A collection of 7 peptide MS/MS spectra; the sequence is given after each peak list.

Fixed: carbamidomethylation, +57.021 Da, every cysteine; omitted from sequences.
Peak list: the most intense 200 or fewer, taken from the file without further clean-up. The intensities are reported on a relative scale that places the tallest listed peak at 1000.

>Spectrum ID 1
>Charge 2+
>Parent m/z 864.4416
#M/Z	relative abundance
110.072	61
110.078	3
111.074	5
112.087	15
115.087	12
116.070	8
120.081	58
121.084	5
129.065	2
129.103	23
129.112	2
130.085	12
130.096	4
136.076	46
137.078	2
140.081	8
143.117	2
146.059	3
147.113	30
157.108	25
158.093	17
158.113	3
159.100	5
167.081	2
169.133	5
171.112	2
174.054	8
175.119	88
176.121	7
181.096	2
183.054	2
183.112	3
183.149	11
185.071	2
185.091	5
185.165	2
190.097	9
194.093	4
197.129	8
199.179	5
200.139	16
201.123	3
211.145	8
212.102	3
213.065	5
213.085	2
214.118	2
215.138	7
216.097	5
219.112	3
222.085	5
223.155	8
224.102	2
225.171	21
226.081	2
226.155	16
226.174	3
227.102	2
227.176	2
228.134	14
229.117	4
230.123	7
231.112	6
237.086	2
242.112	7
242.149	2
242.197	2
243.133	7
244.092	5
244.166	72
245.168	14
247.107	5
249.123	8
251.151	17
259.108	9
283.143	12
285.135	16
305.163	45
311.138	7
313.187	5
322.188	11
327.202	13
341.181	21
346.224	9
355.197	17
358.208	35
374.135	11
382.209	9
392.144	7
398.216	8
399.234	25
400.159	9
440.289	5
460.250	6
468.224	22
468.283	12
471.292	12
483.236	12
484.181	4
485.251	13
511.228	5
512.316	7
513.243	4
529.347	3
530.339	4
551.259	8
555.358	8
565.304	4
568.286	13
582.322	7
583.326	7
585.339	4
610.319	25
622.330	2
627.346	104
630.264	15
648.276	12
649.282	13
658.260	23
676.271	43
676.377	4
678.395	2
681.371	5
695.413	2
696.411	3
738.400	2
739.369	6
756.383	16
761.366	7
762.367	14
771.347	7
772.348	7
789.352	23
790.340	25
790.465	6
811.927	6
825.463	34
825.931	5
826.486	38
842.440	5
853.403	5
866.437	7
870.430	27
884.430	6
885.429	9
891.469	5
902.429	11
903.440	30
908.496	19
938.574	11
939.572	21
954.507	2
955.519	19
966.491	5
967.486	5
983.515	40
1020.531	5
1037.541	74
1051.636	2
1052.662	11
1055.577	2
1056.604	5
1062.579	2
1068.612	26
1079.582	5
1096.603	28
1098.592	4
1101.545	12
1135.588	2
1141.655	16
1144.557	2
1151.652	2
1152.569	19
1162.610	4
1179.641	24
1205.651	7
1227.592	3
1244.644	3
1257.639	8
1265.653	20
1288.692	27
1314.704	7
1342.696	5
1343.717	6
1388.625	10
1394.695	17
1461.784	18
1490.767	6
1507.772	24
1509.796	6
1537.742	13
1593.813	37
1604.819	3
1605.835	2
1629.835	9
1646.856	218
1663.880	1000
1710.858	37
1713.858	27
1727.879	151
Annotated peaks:
- 175.119: y1+ +R
- 322.188: y2+ +F
- 485.251: y3+ +Y
- 1101.545: y8+
- 399.234: b3+ +RLE
- 512.316: b4+ +L
- 627.346: b5+ +D
- 756.383: b6+ +E
- 870.430: b7+ +N
- 983.515: b8+ +L
- 1096.603: b9+ +L
- 157.108: y1-H2O+
- 158.093: y1-NH3+
- 305.163: y2-NH3+
- 468.224: y3-NH3+
- 568.286: y4-CH4SO+
- 681.371: y5-CH4SO+
- 908.496: y7-CH4SO+
- 1037.541: y8-CH4SO+
- 1152.569: y9-CH4SO+
- 1265.653: y10-CH4SO+
- 1394.695: y11-CH4SO+
- 1507.772: y12-CH4SO+
- 382.209: b3-NH3+
- 610.319: b5-NH3+
- 739.369: b6-NH3+
- 853.403: b7-NH3+
- 966.491: b8-NH3+
- 1079.582: b9-NH3+
- 1179.641: b10-CH4SO+
- 1342.696: b11-CH4SO+
- 129.112: a1+
- 242.197: a2+
- 842.440: a7+
- 955.519: a8+
- 1068.612: a9+
- 1727.879: prec+
- 112.087: immonium R-NH3
- 120.081: immonium F
- 136.076: immonium Y
- 121.084: immonium F 13C
- 137.078: immonium Y 13C
- 158.113: y1-H2O+ 13C
- 176.121: y1+ 13C
Peptide: RLELDENLLM[+15.9949]YFR
ID confidence: very high, 99%
PTMs: oxidation on M10 | Calculated mass: 1726.8712 Da | Intensity explained: 29%

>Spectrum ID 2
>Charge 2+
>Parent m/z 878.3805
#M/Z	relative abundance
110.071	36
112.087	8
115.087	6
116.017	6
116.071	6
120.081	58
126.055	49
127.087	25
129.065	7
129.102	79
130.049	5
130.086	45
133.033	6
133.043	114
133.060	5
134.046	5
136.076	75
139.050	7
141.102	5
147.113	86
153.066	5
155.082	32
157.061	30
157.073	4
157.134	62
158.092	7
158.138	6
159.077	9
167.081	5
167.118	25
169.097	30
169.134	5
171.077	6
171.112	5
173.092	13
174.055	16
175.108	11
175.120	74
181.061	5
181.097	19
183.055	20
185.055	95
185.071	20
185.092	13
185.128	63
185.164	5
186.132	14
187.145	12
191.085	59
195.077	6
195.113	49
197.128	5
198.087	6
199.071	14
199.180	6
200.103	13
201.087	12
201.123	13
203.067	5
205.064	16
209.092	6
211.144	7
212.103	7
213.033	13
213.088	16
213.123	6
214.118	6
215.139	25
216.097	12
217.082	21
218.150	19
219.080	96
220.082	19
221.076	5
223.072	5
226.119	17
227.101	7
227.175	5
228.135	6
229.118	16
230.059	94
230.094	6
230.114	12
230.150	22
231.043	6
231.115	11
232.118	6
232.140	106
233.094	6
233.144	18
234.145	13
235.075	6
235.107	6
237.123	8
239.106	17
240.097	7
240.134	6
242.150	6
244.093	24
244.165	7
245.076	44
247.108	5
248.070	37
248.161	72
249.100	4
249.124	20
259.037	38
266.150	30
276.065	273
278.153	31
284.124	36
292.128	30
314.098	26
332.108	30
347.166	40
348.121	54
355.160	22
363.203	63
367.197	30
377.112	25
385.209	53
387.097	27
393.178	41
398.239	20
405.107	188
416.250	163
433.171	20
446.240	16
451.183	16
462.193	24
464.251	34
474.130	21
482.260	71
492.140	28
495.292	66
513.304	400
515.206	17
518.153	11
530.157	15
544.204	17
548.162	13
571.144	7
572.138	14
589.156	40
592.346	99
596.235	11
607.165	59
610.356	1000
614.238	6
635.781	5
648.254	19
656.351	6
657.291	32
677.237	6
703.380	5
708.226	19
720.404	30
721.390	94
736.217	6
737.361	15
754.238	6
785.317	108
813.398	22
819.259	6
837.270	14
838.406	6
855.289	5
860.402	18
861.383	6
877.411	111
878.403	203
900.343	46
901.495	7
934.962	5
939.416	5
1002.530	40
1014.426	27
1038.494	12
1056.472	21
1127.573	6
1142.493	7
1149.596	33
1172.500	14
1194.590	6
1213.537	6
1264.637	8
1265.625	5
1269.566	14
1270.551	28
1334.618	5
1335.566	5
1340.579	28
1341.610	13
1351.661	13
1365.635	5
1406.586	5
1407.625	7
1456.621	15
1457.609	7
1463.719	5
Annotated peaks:
- 147.113: y1+ +K
- 248.161: y2+ +T
- 416.250: y4+ +PA
- 513.304: y5+ +P
- 610.356: y6+ +P
- 1002.530: y9+ +TYQ
- 1149.596: y10+ +F
- 1351.661: y12+ +SD
- 276.065: b2+ +CD
- 405.107: b3+ +E
- 492.140: b4+ +S
- 607.165: b5+ +D
- 754.238: b6+ +F
- 855.289: b7+ +T
- 129.102: y1-H2O+
- 130.086: y1-NH3+
- 230.150: y2-H2O+
- 398.239: y4-H2O+
- 495.292: y5-H2O+
- 592.346: y6-H2O+
- 720.404: y7-H2O+
- 721.390: y7-NH3+
- 1334.618: y12-NH3+
- 387.097: b3-H2O+
- 474.130: b4-H2O+
- 589.156: b5-H2O+
- 837.270: b7-H2O+
- 133.043: a1+
- 248.070: a2+
- 377.112: a3+
- 141.102: int(PA-CO)
- 155.082: int(AT-H2O)
- 167.118: int(PP-CO)
- 169.097: int(PA)
- 173.092: int(AT)
- 185.055: int(SD-H2O)
- 195.113: int(PP)
- 199.071: int(ES-H2O)
- 203.067: int(SD)
- 217.082: int(ES)
- 226.119: int(QP)
- 231.115: int(FT-H2O)
- 245.076: int(DE)
- 249.124: int(FT)
- 266.150: int(PPA)
- 292.128: int(YQ)
- 314.098: int(DES-H2O)
- 332.108: int(DES)
- 363.203: int(PPPA)
- 367.197: int(PPAT)
- 393.178: int(TYQ)
- 451.183: int(SDFT)
- 464.251: int(PPPAT)
- 120.081: immonium F
- 136.076: immonium Y
- 134.046: a1+ 13C
Peptide: CDESDFTYQPPPATK
ID confidence: very high, 99%
PTMs: only the fixed ones | Calculated mass: 1754.7458 Da | Intensity explained: 59%

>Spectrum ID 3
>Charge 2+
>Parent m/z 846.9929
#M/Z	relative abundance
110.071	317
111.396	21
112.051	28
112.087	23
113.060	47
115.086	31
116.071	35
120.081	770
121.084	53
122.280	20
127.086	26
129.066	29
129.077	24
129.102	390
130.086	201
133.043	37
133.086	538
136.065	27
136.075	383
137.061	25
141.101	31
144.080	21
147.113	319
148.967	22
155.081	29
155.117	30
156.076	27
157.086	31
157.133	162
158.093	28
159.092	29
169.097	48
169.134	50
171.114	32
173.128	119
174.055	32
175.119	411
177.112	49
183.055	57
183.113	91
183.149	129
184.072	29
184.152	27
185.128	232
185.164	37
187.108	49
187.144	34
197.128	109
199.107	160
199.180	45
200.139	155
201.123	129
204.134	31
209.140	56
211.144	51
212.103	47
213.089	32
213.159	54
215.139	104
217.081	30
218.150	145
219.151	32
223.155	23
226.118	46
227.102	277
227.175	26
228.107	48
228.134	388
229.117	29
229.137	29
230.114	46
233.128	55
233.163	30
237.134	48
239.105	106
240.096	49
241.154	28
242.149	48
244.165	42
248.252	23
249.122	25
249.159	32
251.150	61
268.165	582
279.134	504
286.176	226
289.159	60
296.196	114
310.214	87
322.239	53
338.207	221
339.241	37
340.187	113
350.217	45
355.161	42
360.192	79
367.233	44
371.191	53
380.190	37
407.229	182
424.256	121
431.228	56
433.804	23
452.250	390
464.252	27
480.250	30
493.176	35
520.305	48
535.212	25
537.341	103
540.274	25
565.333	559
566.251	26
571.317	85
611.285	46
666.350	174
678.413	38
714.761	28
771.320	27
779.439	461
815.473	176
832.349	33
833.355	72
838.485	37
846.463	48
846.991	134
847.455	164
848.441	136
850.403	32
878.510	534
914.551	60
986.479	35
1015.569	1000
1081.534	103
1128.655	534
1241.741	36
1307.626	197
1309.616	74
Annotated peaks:
- 175.119: y1+ +R
- 289.159: y2+ +N
- 666.350: y5+ +TLY
- 779.439: y6+ +I
- 878.510: y7+ +V
- 1015.569: y8+ +H
- 338.207: b3+ +[-17.0265]-QLL
- 452.250: b4+ +N
- 565.333: b5+ +I
- 678.413: b6+ +L
- 815.473: b7+ +H
- 914.551: b8+ +V
- 1128.655: b10+ +IT
- 1241.741: b11+ +L
- 158.093: y1-NH3+
- 197.128: a2+
- 310.214: a3+
- 424.256: a4+
- 537.341: a5+
- 838.485: prec-NH3++
- 846.991: prec++
- 350.217: int(LHV)
- 110.071: immonium H
- 112.087: immonium R-NH3
- 136.075: immonium Y
Peptide: [-17.0265]-QLLNILHVITLYNR
ID confidence: very high, 99%
PTMs: cyclisation to pyroglutamate on the N-terminus | Calculated mass: 1691.9723 Da | Intensity explained: 38%

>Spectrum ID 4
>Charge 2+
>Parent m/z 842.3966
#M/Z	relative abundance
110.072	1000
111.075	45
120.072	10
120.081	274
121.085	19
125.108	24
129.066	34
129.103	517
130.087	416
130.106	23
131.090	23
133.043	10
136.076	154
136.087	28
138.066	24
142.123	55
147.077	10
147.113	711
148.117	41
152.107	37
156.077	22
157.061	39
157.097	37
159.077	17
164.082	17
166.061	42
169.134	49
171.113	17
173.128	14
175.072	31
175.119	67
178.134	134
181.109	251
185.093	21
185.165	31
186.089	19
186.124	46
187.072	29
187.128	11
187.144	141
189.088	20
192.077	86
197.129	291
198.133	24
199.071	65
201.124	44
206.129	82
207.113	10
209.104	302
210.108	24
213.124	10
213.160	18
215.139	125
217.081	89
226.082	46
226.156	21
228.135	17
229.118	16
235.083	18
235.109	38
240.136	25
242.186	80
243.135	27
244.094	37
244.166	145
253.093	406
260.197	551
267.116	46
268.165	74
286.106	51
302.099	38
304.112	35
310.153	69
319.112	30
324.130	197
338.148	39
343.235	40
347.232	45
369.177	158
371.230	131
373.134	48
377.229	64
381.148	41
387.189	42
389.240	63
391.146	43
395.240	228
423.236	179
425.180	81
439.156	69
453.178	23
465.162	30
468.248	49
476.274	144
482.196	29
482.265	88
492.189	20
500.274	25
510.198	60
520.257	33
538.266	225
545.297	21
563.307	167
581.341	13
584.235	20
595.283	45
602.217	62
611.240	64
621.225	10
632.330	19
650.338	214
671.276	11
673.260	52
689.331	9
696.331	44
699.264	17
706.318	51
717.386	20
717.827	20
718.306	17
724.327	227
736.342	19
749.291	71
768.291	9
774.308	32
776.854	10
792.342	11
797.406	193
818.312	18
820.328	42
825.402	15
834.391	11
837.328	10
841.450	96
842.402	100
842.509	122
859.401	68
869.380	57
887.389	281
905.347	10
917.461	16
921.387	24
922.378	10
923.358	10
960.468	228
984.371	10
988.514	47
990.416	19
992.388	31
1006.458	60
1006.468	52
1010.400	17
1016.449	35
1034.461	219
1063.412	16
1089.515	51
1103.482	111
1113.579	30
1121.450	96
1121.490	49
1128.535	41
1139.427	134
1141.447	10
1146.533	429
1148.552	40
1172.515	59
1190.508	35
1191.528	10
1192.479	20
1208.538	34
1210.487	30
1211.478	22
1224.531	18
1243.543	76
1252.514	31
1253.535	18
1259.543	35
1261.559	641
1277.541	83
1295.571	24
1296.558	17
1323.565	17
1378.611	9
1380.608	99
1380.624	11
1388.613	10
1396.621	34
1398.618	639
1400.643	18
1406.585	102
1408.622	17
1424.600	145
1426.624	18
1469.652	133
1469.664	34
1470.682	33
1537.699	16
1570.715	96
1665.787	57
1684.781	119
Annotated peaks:
- 147.113: y1+ +K
- 260.197: y2+ +I
- 389.240: y3+ +E
- 476.274: y4+ +S
- 563.307: y5+ +S
- 650.338: y6+ +S
- 797.406: y7+ +F
- 960.468: y8+ +Y
- 1089.515: y9+ +E
- 1146.533: y10+ +G
- 1261.559: y11+ +D
- 1398.618: y12+ +H
- 1469.652: y13+ +A
- 1570.715: y14+ +T
- 215.139: b2+ +LT
- 423.236: b4+ +AH
- 538.266: b5+ +D
- 595.283: b6+ +G
- 724.327: b7+ +E
- 887.389: b8+ +Y
- 1034.461: b9+ +F
- 1121.490: b10+ +S
- 1424.600: b13+ +SSE
- 129.103: y1-H2O+
- 130.087: y1-NH3+
- 242.186: y2-H2O+
- 371.230: y3-H2O+
- 545.297: y5-H2O+
- 632.330: y6-H2O+
- 1243.543: y11-H2O+
- 1380.608: y12-H2O+
- 776.854: y14-H2O++
- 197.129: b2-H2O+
- 268.165: b3-H2O+
- 520.257: b5-H2O+
- 706.318: b7-H2O+
- 869.380: b8-H2O+
- 1016.449: b9-H2O+
- 1103.482: b10-H2O+
- 1190.508: b11-H2O+
- 1277.541: b12-H2O+
- 1406.585: b13-H2O+
- 187.144: a2+
- 395.240: a4+
- 696.331: a7+
- 859.401: a8+
- 1006.468: a9+
- 842.402: prec++
- 147.077: int(SS-CO)
- 157.061: int(SS-H2O)
- 159.077: int(GE-CO)
- 175.072: int(SS)
- 181.109: int(AH-CO)
- 187.072: int(GE)
- 189.088: int(SE-CO)
- 199.071: int(SE-H2O)
- 207.113: int(FS-CO)
- 209.104: int(AH)
- 217.081: int(SE)
- 235.109: int(FS)
- 243.135: int(EI)
- 253.093: int(HD)
- 286.106: int(SSE-H2O)
- 302.099: int(DGE)
- 304.112: int(SSE)
- 310.153: int(TAH)
- 324.130: int(AHD)
- 391.146: int(SSSE)
- 425.180: int(TAHD)
- 439.156: int(HDGE)
- 465.162: int(DGEY)
- 110.072: immonium H
- 120.081: immonium F
- 136.076: immonium Y
- 111.075: immonium H 13C
- 121.085: immonium F 13C
- 130.106: y1-H2O+ 13C
- 131.090: y1-NH3+ 13C
- 148.117: y1+ 13C
- 198.133: b2-H2O+ 13C
- 210.108: int(AH) 13C
Peptide: LTAHDGEYFSSSEIK
ID confidence: very high, 99%
PTMs: none | Calculated mass: 1682.7788 Da | Intensity explained: 74%

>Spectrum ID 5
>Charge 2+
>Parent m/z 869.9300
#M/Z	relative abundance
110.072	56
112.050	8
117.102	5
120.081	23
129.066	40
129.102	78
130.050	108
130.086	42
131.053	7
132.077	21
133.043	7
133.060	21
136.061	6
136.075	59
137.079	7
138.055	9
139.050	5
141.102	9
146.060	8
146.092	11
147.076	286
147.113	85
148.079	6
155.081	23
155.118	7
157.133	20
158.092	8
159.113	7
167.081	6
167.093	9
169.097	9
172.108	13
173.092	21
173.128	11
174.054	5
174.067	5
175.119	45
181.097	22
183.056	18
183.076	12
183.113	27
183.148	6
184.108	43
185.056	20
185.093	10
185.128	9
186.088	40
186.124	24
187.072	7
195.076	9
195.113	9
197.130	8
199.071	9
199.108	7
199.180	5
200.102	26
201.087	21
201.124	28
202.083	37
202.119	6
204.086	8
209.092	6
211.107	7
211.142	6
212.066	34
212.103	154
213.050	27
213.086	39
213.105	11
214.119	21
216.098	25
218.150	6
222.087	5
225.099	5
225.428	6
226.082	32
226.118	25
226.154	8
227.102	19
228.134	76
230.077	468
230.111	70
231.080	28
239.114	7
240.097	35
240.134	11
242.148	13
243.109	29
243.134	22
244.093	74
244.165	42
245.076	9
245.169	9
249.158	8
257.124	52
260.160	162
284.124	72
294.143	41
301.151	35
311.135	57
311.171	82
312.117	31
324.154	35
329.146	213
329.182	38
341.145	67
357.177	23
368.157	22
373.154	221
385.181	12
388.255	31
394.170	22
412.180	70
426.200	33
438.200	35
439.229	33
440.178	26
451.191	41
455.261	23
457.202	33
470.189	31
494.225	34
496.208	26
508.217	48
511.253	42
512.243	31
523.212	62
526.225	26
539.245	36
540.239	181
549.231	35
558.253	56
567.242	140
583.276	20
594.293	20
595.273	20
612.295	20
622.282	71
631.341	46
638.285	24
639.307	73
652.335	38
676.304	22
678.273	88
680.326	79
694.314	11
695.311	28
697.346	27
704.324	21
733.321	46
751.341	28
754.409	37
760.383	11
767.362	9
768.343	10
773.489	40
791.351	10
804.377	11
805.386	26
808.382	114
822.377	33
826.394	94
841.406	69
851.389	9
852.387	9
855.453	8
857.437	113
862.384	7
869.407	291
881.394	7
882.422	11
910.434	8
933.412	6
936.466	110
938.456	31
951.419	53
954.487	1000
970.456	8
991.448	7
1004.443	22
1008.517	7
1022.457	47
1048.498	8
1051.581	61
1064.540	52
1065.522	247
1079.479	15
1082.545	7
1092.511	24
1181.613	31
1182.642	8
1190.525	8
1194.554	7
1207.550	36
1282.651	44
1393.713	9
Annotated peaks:
- 147.113: y1+ +K
- 388.255: y3+ +LQ
- 631.341: y5+ +NE
- 760.383: y6+ +E
- 857.437: y7+ +P
- 954.487: y8+ +P
- 1082.545: y9+ +Q
- 1181.613: y10+ +V
- 230.077: b2+ +DN
- 329.146: b3+ +V
- 457.202: b4+ +Q
- 558.253: b5+ +T
- 129.102: y1-H2O+
- 130.086: y1-NH3+
- 1064.540: y9-H2O+
- 1065.522: y9-NH3+
- 697.346: y12-NH3++
- 212.066: b2-H2O+
- 213.050: b2-NH3+
- 311.135: b3-H2O+
- 312.117: b3-NH3+
- 440.178: b4-NH3+
- 540.239: b5-H2O+
- 639.307: b6-H2O+
- 767.362: b7-H2O+
- 202.083: a2+
- 301.151: a3+
- 173.128: int(TV-CO)
- 183.113: int(TV-H2O)
- 186.124: int(NV-CO)
- 195.113: int(PP)
- 199.108: int(PE-CO)
- 201.124: int(TV)
- 202.119: int(QT-CO)
- 209.092: int(PE-H2O)
- 212.103: int(QT-H2O)
- 214.119: int(NV)
- 216.098: int(EN-CO)
- 226.082: int(EN-H2O)
- 226.118: int(QP)
- 227.102: int(PE)
- 228.134: int(VQ)
- 230.111: int(QT)
- 242.148: int(LQ)
- 243.134: int(EL)
- 244.093: int(EN)
- 311.171: int(VQT-H2O)
- 324.154: int(PPE)
- 329.182: int(VQT)
- 341.145: int(PEN)
- 357.177: int(NEL)
- 438.200: int(PPEN)
- 470.189: int(PENE)
- 567.242: int(PPENE)
- 583.276: int(PENEL)
- 680.326: int(PPENEL)
- 213.105: int(QT-H2O) 13C
- 231.080: b2+ 13C
Peptide: DNVQTVQPPENELQK
ID confidence: very high, 99%
PTMs: none | Calculated mass: 1737.8533 Da | Intensity explained: 50% | Species: Spodoptera frugiperda

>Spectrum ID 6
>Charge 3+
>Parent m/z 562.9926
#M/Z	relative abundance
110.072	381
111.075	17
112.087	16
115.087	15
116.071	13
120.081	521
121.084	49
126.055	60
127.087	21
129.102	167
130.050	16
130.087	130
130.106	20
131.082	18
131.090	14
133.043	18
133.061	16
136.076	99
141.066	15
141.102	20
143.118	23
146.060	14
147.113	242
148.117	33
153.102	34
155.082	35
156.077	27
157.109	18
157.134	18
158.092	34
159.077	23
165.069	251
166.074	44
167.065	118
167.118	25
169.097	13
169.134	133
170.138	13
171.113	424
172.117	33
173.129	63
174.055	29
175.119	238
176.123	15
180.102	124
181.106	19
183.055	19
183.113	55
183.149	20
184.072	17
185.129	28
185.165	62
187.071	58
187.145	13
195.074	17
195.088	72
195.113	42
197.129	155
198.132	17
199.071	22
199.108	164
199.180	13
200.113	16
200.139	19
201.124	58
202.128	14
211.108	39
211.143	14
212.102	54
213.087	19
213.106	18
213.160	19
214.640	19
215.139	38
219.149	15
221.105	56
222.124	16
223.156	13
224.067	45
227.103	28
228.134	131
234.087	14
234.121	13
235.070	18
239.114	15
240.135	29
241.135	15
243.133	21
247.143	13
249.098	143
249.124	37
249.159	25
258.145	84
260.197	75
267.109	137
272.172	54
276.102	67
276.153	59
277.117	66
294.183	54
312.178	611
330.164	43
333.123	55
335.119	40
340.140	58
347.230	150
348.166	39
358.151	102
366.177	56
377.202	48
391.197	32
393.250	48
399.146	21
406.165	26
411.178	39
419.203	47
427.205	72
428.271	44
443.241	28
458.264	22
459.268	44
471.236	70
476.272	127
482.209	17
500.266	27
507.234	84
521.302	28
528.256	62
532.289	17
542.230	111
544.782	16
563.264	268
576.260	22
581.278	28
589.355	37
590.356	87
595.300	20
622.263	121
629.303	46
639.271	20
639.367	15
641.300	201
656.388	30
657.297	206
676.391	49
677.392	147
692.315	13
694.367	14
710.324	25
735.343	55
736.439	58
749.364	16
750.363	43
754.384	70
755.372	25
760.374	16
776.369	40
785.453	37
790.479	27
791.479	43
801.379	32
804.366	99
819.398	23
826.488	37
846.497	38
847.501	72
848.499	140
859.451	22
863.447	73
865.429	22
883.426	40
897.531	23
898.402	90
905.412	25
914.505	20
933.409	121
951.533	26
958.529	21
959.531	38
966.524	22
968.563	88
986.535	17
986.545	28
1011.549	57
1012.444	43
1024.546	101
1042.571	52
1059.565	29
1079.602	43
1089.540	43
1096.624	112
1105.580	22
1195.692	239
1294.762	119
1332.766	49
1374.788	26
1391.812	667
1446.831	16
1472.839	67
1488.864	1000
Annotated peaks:
- 175.119: y1+ +R
- 272.172: y2+ +P
- 428.271: y3+ +R
- 214.640: y3++
- 656.388: y5+ +VE
- 826.488: y7+ +AV
- 897.531: y8+ +A
- 968.563: y9+ +A
- 1096.624: y10+ +Q
- 1195.692: y11+ +V
- 1294.762: y12+ +V
- 1391.812: y13+ +P
- 1488.864: y14+ +P
- 199.108: b2+ +TP
- 157.109: y1-H2O+
- 158.092: y1-NH3+
- 951.533: y9-NH3+
- 476.272: y9-NH3++
- 1079.602: y10-NH3+
- 1374.788: y13-NH3+
- 914.505: b10-H2O+
- 171.113: a2+
- 294.183: int(PPV)
- 393.250: int(PPVV)
- 112.087: immonium R-NH3
- 172.117: a2+ 13C
- 176.123: y1+ 13C
- 200.113: b2+ 13C
Peptide: TPPPVVQAAAVVERPR
ID confidence: very high, 99%
PTMs: none | Calculated mass: 1685.9577 Da | Intensity explained: 27%

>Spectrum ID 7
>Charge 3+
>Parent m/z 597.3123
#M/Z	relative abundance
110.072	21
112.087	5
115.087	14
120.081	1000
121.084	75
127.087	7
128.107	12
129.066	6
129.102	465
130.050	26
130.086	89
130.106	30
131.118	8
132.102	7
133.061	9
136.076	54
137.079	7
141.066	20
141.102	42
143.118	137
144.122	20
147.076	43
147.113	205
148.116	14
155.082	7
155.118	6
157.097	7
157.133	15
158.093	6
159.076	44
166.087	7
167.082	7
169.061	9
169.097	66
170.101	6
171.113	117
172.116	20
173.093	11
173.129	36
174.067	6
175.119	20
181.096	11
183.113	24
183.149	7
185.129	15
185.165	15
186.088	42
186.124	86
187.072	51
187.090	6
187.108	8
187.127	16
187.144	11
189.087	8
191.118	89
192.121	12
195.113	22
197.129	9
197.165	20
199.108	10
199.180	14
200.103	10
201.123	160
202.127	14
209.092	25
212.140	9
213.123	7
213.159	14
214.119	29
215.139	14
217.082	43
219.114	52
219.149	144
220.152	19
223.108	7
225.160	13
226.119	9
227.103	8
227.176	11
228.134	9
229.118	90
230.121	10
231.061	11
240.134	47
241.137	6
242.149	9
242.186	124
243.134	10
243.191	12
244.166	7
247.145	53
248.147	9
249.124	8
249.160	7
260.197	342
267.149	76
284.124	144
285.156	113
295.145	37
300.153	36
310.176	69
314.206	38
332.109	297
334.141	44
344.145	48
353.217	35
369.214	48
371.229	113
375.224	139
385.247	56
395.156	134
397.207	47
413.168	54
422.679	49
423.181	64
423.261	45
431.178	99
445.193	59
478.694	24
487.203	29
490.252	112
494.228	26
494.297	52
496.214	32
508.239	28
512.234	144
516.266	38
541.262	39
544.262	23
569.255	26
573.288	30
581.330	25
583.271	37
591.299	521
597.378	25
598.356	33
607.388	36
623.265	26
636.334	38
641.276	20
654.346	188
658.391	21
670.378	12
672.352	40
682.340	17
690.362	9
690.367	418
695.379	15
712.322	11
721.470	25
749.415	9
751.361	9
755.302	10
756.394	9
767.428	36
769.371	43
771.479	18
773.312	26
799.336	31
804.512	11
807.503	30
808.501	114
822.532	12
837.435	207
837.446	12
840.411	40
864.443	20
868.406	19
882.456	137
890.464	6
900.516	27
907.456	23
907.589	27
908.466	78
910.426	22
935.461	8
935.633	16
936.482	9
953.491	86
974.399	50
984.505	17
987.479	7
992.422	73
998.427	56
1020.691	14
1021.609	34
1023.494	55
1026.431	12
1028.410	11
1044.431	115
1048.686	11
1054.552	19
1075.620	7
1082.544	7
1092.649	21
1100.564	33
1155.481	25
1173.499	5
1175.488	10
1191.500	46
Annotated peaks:
- 147.113: y1+ +K
- 260.197: y2+ +L
- 375.224: y3+ +D
- 490.252: y4+ +D
- 591.299: y5+ +T
- 690.367: y6+ +V
- 837.435: y7+ +F
- 908.466: y8+ +A
- 1023.494: y9+ +D
- 242.186: b2+ +LK
- 371.229: b3+ +E
- 654.346: b6+ +PAD
- 767.428: b7+ +L
- 882.456: b8+ +D
- 953.491: b9+ +A
- 1100.564: b10+ +F
- 129.102: y1-H2O+
- 130.086: y1-NH3+
- 573.288: y5-H2O+
- 672.352: y6-H2O+
- 890.464: y8-H2O+
- 225.160: b2-NH3+
- 353.217: b3-H2O+
- 636.334: b6-H2O+
- 749.415: b7-H2O+
- 864.443: b8-H2O+
- 1082.544: b10-H2O+
- 141.102: int(PA-CO)
- 159.076: int(AD-CO)
- 169.097: int(PA)
- 173.129: int(VT-CO)
- 183.113: int(VT-H2O)
- 187.072: int(AD)
- 189.087: int(TD-CO)
- 191.118: int(AF-CO)
- 199.108: int(EP-CO)
- 201.123: int(VT)
- 209.092: int(EP-H2O)
- 217.082: int(TD)
- 219.114: int(AF)
- 219.149: int(FV-CO)
- 227.103: int(EP)
- 229.118: int(DL)
- 231.061: int(DD)
- 247.145: int(FV)
- 284.124: int(PAD)
- 300.153: int(ADL)
- 332.109: int(TDD)
- 334.141: int(DAF)
- 344.145: int(DLD)
- 397.207: int(PADL)
- 413.168: int(EPAD)
- 431.178: int(VTDD)
- 445.193: int(TDDL)
- 512.234: int(PADLD)
- 583.271: int(PADLDA)
- 120.081: immonium F
- 121.084: immonium F 13C
- 130.106: y1-H2O+ 13C
- 148.116: y1+ 13C
- 170.101: int(PA) 13C
- 192.121: int(AF-CO) 13C
- 202.127: int(VT) 13C
- 220.152: int(FV-CO) 13C
- 230.121: int(DL) 13C
- 243.191: b2+ 13C
- 248.147: int(FV) 13C
Peptide: LKEPADLDAFVTDDLK
ID confidence: very high, 99%
PTMs: none | Calculated mass: 1788.9145 Da | Intensity explained: 66% | Species: Spodoptera frugiperda

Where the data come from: Species listed for the study: Spodoptera frugiperda and Trichoplusia ni. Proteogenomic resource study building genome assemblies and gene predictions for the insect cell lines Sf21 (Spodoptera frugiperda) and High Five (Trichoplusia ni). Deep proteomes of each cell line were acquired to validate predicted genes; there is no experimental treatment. Digestion of the proteins employed trypsin. The software merged each recognised isotope cluster into one peak at charge 1.